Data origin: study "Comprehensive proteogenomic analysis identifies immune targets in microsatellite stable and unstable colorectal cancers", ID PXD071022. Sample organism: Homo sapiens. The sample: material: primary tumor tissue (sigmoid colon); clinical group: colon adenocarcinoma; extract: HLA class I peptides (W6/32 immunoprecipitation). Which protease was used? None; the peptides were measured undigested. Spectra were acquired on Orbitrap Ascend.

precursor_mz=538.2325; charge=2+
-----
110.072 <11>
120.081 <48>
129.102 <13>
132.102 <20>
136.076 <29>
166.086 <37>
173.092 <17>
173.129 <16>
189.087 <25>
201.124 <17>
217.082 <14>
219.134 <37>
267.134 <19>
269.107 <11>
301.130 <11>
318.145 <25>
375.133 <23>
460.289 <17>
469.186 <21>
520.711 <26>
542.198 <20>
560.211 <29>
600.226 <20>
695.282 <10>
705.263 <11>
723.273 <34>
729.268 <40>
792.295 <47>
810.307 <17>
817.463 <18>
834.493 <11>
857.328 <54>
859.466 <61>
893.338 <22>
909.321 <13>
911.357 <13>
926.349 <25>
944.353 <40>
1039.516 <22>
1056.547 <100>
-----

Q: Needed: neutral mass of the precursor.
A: Taking the proton mass 1.00728 off the m/z and then multiplying by 2 gives 1074.450 Da.

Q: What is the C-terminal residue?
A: Leucine or isoleucine, written L/I.

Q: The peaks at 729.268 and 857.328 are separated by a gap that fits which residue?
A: Peak-to-peak difference 128.060; matches glutamine (Q), residue mass 128.059.

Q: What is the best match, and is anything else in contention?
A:
- AEMHMEQSL: very high

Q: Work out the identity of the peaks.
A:
| m/z | ion |
|---|---|
| 132.10 | y1 |
| 219.13 | y2 |
| 469.19 | b4 |
| 600.23 | b5 |
| 729.27 | b6 |
| 857.33 | b7 |
| 944.35 | b8 |
| 201.12 | y2-H2O |
| 926.35 | b8-H2O |
| 173.09 | a2 |
| 110.07 | imm. H |
Another precursor seems to contribute: HYDGSYSTF (2+, m/z 538.72): y1 166.09, y2 267.13, b2 301.13, b5 560.21, b6 723.27, b7 810.31, b8 911.36